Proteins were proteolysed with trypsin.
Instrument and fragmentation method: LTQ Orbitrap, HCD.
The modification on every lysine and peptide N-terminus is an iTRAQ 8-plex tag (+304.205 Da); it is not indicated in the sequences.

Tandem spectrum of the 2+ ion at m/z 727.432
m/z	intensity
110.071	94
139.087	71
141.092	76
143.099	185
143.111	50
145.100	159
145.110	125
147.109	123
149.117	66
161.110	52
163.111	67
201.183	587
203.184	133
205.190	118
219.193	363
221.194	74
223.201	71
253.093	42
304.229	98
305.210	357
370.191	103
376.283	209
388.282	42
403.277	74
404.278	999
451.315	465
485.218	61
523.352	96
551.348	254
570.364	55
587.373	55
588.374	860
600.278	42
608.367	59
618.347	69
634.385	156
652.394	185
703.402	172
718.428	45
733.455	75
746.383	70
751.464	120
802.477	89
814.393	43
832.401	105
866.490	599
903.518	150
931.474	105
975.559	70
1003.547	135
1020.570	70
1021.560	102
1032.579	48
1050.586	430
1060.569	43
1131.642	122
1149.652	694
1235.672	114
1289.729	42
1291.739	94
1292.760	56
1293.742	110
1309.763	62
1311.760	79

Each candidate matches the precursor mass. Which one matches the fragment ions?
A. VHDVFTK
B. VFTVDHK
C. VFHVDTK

B, i.e. VFTVDHK. Counting the matched b and y ions gives 4 for A, 12 for B and 6 for C.

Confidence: 99%
Ion assignments:
ion	m/z
imm H	110.071
internal DH	253.093
tag ion	305.210
a1	376.283
b1	404.278
y1	451.315
a2	523.352
b2	551.348
y2-H2O	570.364
y2	588.374
b3-H2O	634.385
b3	652.394
y3	703.402
parent-H2O++	718.428
b4-H2O	733.455
b4	751.464
y4	802.477
b5	866.490
y5	903.518
a6	975.559
b6	1003.547
y6-H2O	1032.579
y6	1050.586